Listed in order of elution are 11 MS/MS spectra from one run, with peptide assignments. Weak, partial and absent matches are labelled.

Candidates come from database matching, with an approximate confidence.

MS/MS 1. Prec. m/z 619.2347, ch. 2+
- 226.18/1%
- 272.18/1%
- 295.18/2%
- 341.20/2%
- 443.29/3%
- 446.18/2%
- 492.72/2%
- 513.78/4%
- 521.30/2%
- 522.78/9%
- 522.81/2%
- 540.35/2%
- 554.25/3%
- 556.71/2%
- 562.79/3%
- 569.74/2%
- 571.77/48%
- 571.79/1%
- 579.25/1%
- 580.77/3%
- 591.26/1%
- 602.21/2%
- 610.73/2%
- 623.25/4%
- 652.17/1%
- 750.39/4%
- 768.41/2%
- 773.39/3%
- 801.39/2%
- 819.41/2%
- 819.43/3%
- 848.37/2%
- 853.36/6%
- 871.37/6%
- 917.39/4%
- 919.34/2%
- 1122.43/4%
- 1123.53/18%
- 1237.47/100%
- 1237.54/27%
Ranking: not identified

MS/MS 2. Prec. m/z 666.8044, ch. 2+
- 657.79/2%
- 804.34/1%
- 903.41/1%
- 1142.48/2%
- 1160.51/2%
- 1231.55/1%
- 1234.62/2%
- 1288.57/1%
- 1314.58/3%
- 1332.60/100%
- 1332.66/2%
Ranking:
* TAQEVETY[Phospho]RR (favoured, 80%)
* TAQEVET[Phospho]YRR (outside chance, 5%)
Localization is not certain.
Annotation for the leading candidate:
- 657.79/2% = p-H2O++
- 804.34/1% = y5
- 903.41/1% = y6
- 1142.48/2% = y8-H2O
- 1160.51/2% = y8
- 1231.55/1% = y9
- 1234.62/2% = none
- 1288.57/1% = none
- 1314.58/3% = none
- 1332.60/100% = p
- 1332.66/2% = none

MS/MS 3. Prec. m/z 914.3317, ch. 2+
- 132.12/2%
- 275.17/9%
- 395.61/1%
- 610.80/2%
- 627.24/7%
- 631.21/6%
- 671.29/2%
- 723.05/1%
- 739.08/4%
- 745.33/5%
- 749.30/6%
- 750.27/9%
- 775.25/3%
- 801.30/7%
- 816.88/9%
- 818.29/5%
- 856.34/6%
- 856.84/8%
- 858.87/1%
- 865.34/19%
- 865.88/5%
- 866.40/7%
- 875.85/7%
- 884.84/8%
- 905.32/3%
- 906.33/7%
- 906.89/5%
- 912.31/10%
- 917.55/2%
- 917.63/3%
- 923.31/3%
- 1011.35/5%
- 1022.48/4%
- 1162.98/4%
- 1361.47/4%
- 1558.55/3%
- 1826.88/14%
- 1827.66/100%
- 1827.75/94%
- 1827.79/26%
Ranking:
* NDVDDEEVHGSSDDS[Phospho]K (favoured, 65%)
* NDVDDEEVHGSS[Phospho]DDSK (outside chance, 15%)
* NDVDDEEVHGS[Phospho]SDDSK (outside chance, 5%)
Localization is not certain.
Annotation for the leading candidate:
- 132.12/2% = none
- 275.17/9% = none
- 395.61/1% = none
- 610.80/2% = none
- 627.24/7% = none
- 631.21/6% = y5
- 671.29/2% = none
- 723.05/1% = none
- 739.08/4% = none
- 745.33/5% = none
- 749.30/6% = none
- 750.27/9% = y13++
- 775.25/3% = y7
- 801.30/7% = none
- 816.88/9% = none
- 818.29/5% = none
- 856.34/6% = none
- 856.84/8% = none
- 858.87/1% = none
- 865.34/19% = p-H3PO4++
- 865.88/5% = none
- 866.40/7% = none
- 875.85/7% = none
- 884.84/8% = none
- 905.32/3% = p-H2O++
- 906.33/7% = none
- 906.89/5% = none
- 912.31/10% = y8
- 917.55/2% = none
- 917.63/3% = none
- 923.31/3% = none
- 1011.35/5% = none
- 1022.48/4% = none
- 1162.98/4% = none
- 1361.47/4% = none
- 1558.55/3% = none
- 1826.88/14% = none
- 1827.66/100% = p
- 1827.75/94% = none
- 1827.79/26% = none

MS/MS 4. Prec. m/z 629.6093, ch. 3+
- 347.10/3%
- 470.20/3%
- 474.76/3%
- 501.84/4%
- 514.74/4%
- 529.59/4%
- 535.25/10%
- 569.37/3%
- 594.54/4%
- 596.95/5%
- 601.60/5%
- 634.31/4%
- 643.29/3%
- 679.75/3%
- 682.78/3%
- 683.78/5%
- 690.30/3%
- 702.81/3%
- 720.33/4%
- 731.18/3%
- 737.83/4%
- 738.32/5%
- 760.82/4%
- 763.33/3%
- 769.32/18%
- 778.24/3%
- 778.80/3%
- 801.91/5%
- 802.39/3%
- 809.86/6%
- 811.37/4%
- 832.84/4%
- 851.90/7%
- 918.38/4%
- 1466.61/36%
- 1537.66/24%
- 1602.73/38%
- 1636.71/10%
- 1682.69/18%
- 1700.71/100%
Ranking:
* SVYATM[Oxidation]GDHENRS[Phospho]PVK (favoured, 80%)
Annotation:
- 347.10/3% = none
- 470.20/3% = none
- 474.76/3% = y8-H3PO4++
- 501.84/4% = none
- 514.74/4% = y8-H2O++
- 529.59/4% = none
- 535.25/10% = none
- 569.37/3% = none
- 594.54/4% = none
- 596.95/5% = p-H3PO4+++
- 601.60/5% = none
- 634.31/4% = y11-H3PO4++
- 643.29/3% = none
- 679.75/3% = none
- 682.78/3% = none
- 683.78/5% = none
- 690.30/3% = none
- 702.81/3% = none
- 720.33/4% = y13-H3PO4++
- 731.18/3% = none
- 737.83/4% = none
- 738.32/5% = none
- 760.82/4% = y13-NH3++
- 763.33/3% = none
- 769.32/18% = y13++
- 778.24/3% = none
- 778.80/3% = none
- 801.91/5% = none
- 802.39/3% = none
- 809.86/6% = none
- 811.37/4% = none
- 832.84/4% = none
- 851.90/7% = none
- 918.38/4% = none
- 1466.61/36% = y12
- 1537.66/24% = y13
- 1602.73/38% = y14-H3PO4
- 1636.71/10% = y14-CH4SO
- 1682.69/18% = y14-H2O
- 1700.71/100% = y14

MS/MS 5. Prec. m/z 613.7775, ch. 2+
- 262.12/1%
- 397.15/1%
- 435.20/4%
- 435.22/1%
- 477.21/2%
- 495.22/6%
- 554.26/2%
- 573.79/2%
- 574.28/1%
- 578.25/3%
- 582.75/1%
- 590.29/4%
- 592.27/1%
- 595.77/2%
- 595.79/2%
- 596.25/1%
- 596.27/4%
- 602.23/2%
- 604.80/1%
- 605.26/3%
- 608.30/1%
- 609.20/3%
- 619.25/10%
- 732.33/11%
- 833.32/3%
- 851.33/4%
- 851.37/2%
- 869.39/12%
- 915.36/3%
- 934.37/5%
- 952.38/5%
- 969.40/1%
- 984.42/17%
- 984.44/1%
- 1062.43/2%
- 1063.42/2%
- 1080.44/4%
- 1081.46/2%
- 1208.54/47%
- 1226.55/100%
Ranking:
* EIDHIY[Phospho]TQK (secure, 99%)
Calculated mass: 1225.5380 Da
Mass error: +2.0 ppm
Intensity explained: 72%
Bond coverage: 7 of 8
Annotation:
- 262.12/1% = none
- 397.15/1% = none
- 435.20/4% = y6++
- 435.22/1% = none
- 477.21/2% = b4-H2O
- 495.22/6% = b4
- 554.26/2% = none
- 573.79/2% = none
- 574.28/1% = none
- 578.25/3% = none
- 582.75/1% = none
- 590.29/4% = b5-H2O
- 592.27/1% = none
- 595.77/2% = none
- 595.79/2% = none
- 596.25/1% = none
- 596.27/4% = none
- 602.23/2% = y4-NH3
- 604.80/1% = none
- 605.26/3% = p-NH3++
- 608.30/1% = b5
- 609.20/3% = int(DHIY[Phospho])
- 619.25/10% = y4
- 732.33/11% = y5
- 833.32/3% = b6-H2O
- 851.33/4% = b6
- 851.37/2% = y6-H2O
- 869.39/12% = y6
- 915.36/3% = none
- 934.37/5% = b7-H2O
- 952.38/5% = b7
- 969.40/1% = none
- 984.42/17% = y7
- 984.44/1% = none
- 1062.43/2% = b8-H2O
- 1063.42/2% = b8-NH3
- 1080.44/4% = b8
- 1081.46/2% = none
- 1208.54/47% = none
- 1226.55/100% = p

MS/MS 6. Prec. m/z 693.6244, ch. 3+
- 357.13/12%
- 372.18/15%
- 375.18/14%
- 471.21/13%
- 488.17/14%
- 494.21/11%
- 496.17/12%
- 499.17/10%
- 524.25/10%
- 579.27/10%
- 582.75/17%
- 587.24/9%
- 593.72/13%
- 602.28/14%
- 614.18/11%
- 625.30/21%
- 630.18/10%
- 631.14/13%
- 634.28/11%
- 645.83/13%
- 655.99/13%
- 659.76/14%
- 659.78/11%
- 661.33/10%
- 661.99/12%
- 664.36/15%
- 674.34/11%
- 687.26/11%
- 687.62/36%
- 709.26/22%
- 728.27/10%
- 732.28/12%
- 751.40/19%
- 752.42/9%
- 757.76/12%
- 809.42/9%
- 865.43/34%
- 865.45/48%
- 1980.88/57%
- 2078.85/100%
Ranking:
* GNS[Phospho]RPGT[Phospho]PSAEGGSTSSTLR (probable, 85%)
Calculated mass: 2077.8467 Da
Mass error: +2.2 ppm
Intensity explained: 39%
Bond coverage: 4 of 19
Annotation:
- 357.13/12% = none
- 372.18/15% = none
- 375.18/14% = none
- 471.21/13% = none
- 488.17/14% = none
- 494.21/11% = b10-H3PO4++
- 496.17/12% = none
- 499.17/10% = b9-NH3++
- 524.25/10% = y11-H2O++
- 579.27/10% = none
- 582.75/17% = none
- 587.24/9% = b12-H3PO4++
- 593.72/13% = none
- 602.28/14% = none
- 614.18/11% = none
- 625.30/21% = y13++
- 630.18/10% = none
- 631.14/13% = none
- 634.28/11% = none
- 645.83/13% = none
- 655.99/13% = none
- 659.76/14% = none
- 659.78/11% = none
- 661.33/10% = none
- 661.99/12% = none
- 664.36/15% = y6
- 674.34/11% = none
- 687.26/11% = none
- 687.62/36% = p-H2O+++
- 709.26/22% = none
- 728.27/10% = none
- 732.28/12% = b7-H3PO4
- 751.40/19% = y7
- 752.42/9% = none
- 757.76/12% = none
- 809.42/9% = none
- 865.43/34% = y9
- 865.45/48% = none
- 1980.88/57% = none
- 2078.85/100% = p

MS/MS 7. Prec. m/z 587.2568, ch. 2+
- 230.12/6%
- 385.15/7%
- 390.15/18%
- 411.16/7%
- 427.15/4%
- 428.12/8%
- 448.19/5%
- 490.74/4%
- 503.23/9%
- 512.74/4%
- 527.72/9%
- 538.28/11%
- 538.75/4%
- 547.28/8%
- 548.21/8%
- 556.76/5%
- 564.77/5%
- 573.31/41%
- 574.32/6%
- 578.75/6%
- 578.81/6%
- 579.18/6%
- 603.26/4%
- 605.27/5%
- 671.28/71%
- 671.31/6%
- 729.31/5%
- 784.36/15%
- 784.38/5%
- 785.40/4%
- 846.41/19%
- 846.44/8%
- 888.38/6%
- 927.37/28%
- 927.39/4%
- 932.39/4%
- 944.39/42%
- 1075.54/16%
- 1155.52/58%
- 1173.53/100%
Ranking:
* TQC[Carbamidomethyl]IPYS[Phospho]PK (secure, 99%)
Calculated mass: 1172.4937 Da
Mass error: +4.5 ppm
Intensity explained: 46%
Bond coverage: 4 of 8
Annotation:
- 230.12/6% = b2
- 385.15/7% = none
- 390.15/18% = b3
- 411.16/7% = y3
- 427.15/4% = none
- 428.12/8% = int(PYS[Phospho])
- 448.19/5% = none
- 490.74/4% = none
- 503.23/9% = b4
- 512.74/4% = none
- 527.72/9% = y8-H2O++
- 538.28/11% = none
- 538.75/4% = none
- 547.28/8% = none
- 548.21/8% = none
- 556.76/5% = none
- 564.77/5% = none
- 573.31/41% = y5-H3PO4
- 574.32/6% = none
- 578.75/6% = none
- 578.81/6% = none
- 579.18/6% = none
- 603.26/4% = none
- 605.27/5% = none
- 671.28/71% = y5
- 671.31/6% = none
- 729.31/5% = none
- 784.36/15% = y6
- 784.38/5% = none
- 785.40/4% = none
- 846.41/19% = y7-H3PO4
- 846.44/8% = none
- 888.38/6% = none
- 927.37/28% = y7-NH3
- 927.39/4% = none
- 932.39/4% = none
- 944.39/42% = y7
- 1075.54/16% = none
- 1155.52/58% = none
- 1173.53/100% = none

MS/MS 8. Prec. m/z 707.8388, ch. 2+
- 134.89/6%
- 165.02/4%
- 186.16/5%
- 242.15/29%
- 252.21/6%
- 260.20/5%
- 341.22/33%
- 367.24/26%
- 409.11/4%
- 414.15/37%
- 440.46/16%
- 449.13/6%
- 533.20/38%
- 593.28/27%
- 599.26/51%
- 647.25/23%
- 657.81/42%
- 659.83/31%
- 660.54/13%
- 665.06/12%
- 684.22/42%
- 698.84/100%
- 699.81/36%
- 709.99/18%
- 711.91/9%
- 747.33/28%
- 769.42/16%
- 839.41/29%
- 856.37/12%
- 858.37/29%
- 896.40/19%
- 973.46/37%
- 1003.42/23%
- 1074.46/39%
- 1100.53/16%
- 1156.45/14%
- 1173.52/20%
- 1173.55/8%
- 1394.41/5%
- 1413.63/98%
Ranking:
* QLVAEQVTY[Phospho]QR (probable, 90%)
Calculated mass: 1413.6653 Da
Mass error: -1.6 ppm
Intensity explained: 28%
Bond coverage: 4 of 10
Annotation:
- 134.89/6% = none
- 165.02/4% = none
- 186.16/5% = none
- 242.15/29% = b2
- 252.21/6% = none
- 260.20/5% = none
- 341.22/33% = b3
- 367.24/26% = none
- 409.11/4% = none
- 414.15/37% = none
- 440.46/16% = none
- 449.13/6% = none
- 533.20/38% = none
- 593.28/27% = none
- 599.26/51% = none
- 647.25/23% = y4
- 657.81/42% = none
- 659.83/31% = none
- 660.54/13% = none
- 665.06/12% = none
- 684.22/42% = none
- 698.84/100% = p-H2O++
- 699.81/36% = none
- 709.99/18% = none
- 711.91/9% = none
- 747.33/28% = none
- 769.42/16% = none
- 839.41/29% = none
- 856.37/12% = y6-H2O
- 858.37/29% = none
- 896.40/19% = none
- 973.46/37% = none
- 1003.42/23% = y7
- 1074.46/39% = y8
- 1100.53/16% = none
- 1156.45/14% = none
- 1173.52/20% = y9
- 1173.55/8% = none
- 1394.41/5% = none
- 1413.63/98% = none

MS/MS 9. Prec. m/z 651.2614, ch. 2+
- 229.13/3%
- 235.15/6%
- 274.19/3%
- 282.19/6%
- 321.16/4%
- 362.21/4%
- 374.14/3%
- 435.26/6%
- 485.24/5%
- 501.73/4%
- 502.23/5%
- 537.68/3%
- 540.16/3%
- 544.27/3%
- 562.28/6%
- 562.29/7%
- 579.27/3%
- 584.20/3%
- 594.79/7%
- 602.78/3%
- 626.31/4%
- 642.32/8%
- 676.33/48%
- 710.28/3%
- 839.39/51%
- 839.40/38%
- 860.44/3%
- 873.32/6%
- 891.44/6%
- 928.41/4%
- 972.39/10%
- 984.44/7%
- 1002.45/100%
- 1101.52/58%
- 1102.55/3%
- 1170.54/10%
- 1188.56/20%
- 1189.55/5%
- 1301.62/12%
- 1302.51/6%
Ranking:
* AEEVEY[Phospho]YYR (uncertain, 45%)
* AEEVEYY[Phospho]YR (outside chance, 30%)
* AEEVEYYY[Phospho]R (outside chance, 15%)
Localization is not certain.
Annotation for the leading candidate:
- 229.13/3% = none
- 235.15/6% = none
- 274.19/3% = none
- 282.19/6% = none
- 321.16/4% = none
- 362.21/4% = none
- 374.14/3% = none
- 435.26/6% = none
- 485.24/5% = none
- 501.73/4% = none
- 502.23/5% = none
- 537.68/3% = none
- 540.16/3% = none
- 544.27/3% = none
- 562.28/6% = none
- 562.29/7% = none
- 579.27/3% = none
- 584.20/3% = none
- 594.79/7% = none
- 602.78/3% = none
- 626.31/4% = none
- 642.32/8% = none
- 676.33/48% = none
- 710.28/3% = none
- 839.39/51% = none
- 839.40/38% = none
- 860.44/3% = none
- 873.32/6% = y5
- 891.44/6% = none
- 928.41/4% = none
- 972.39/10% = y6
- 984.44/7% = none
- 1002.45/100% = none
- 1101.52/58% = none
- 1102.55/3% = none
- 1170.54/10% = none
- 1188.56/20% = none
- 1189.55/5% = none
- 1301.62/12% = none
- 1302.51/6% = none

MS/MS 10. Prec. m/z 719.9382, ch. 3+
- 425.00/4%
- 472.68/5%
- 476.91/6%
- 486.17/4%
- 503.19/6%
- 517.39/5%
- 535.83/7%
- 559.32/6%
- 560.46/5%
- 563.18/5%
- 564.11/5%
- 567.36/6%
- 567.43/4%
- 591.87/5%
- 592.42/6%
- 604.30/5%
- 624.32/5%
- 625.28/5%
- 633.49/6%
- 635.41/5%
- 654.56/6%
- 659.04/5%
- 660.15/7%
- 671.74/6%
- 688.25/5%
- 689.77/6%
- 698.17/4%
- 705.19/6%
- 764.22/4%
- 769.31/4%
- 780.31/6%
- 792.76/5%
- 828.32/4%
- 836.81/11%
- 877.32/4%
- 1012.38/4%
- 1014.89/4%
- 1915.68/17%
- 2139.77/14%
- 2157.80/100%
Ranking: unknown

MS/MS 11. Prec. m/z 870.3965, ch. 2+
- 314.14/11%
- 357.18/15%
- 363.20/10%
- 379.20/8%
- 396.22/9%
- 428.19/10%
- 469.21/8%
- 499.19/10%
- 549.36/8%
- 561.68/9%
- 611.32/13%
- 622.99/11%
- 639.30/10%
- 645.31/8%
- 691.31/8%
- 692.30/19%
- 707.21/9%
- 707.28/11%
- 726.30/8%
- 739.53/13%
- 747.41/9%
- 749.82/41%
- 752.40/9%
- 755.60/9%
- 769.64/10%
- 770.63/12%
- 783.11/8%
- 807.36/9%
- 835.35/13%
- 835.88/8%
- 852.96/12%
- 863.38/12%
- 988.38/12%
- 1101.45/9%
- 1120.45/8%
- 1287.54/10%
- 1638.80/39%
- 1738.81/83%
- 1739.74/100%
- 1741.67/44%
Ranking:
* AGIDPNAIT[Phospho]YGYYNK (favoured, 65%)
* AGIDPNAITYGYY[Phospho]NK (outside chance, 10%)
* AGIDPNAITY[Phospho]GYYNK (outside chance, 10%)
* AGIDPNAITYGY[Phospho]YNK (outside chance, 5%)
Localization is not certain.
Annotation for the leading candidate:
- 314.14/11% = none
- 357.18/15% = b4
- 363.20/10% = none
- 379.20/8% = none
- 396.22/9% = none
- 428.19/10% = none
- 469.21/8% = none
- 499.19/10% = none
- 549.36/8% = none
- 561.68/9% = none
- 611.32/13% = none
- 622.99/11% = none
- 639.30/10% = b7
- 645.31/8% = none
- 691.31/8% = none
- 692.30/19% = y11++
- 707.21/9% = none
- 707.28/11% = none
- 726.30/8% = none
- 739.53/13% = none
- 747.41/9% = none
- 749.82/41% = y12++
- 752.40/9% = b8
- 755.60/9% = none
- 769.64/10% = none
- 770.63/12% = none
- 783.11/8% = none
- 807.36/9% = y6
- 835.35/13% = none
- 835.88/8% = none
- 852.96/12% = none
- 863.38/12% = none
- 988.38/12% = y7
- 1101.45/9% = y8
- 1120.45/8% = none
- 1287.54/10% = none
- 1638.80/39% = none
- 1738.81/83% = none
- 1739.74/100% = none
- 1741.67/44% = none

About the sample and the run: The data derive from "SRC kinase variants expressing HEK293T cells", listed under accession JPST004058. The sample comes from Homo sapiens. Lysate digested with EasyPep Mini kit; phosphopeptides enriched with High-Select TiO2 kit; LC-MS/MS. Sample details: strain: HEK293T; material: cell lysate; extract: TiO2 phosphopeptide enrichment. The proteins had been digested by trypsin.